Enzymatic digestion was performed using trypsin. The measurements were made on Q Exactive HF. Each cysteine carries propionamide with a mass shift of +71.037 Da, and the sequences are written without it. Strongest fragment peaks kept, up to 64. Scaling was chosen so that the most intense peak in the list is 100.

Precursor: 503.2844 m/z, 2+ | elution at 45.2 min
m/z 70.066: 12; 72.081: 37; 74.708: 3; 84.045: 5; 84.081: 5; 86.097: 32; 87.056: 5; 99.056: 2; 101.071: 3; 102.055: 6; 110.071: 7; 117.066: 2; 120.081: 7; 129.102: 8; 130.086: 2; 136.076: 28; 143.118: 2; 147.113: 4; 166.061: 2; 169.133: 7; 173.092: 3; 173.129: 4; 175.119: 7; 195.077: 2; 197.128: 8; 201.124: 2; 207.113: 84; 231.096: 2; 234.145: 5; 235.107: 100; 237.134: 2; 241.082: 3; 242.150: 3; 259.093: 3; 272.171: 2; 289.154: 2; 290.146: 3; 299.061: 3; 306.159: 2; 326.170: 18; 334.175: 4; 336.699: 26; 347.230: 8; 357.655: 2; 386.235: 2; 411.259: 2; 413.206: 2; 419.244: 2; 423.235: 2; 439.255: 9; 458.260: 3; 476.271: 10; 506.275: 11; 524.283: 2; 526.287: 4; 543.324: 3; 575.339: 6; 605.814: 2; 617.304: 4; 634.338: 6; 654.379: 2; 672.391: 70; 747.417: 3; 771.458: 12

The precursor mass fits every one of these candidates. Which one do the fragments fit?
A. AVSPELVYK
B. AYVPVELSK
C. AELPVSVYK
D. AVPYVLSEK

B = AYVPVELSK. Matched b and y fragment ions: 1 for A, 11 for B, 1 for C and 3 for D.

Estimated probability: 99%
Peak annotations:
y(1) 147.11
y(2) 234.15
y(3) 347.23
y(4) 476.27
y(5) 575.34
y(6) 672.39
y(6)²⁺ 336.70
y(7) 771.46
y(7)²⁺ 386.24
b(2) 235.11
b(3) 334.18
y(1)-H2O 129.10
y(1)-NH3 130.09
y(4)-H2O 458.26
y(6)-H2O 654.38
a(2) 207.11
internal-VP-CO 169.13
internal-LS-CO 173.13
internal-VP 197.13
internal-LS 201.12
internal-PVE 326.17
internal-PVEL 439.26
internal-PVELS 526.29
P immonium 70.07
V immonium 72.08
E-H2O immonium 84.05
K-NH3 immonium 84.08
L/I immonium 86.10
E immonium 102.06
Y immonium 136.08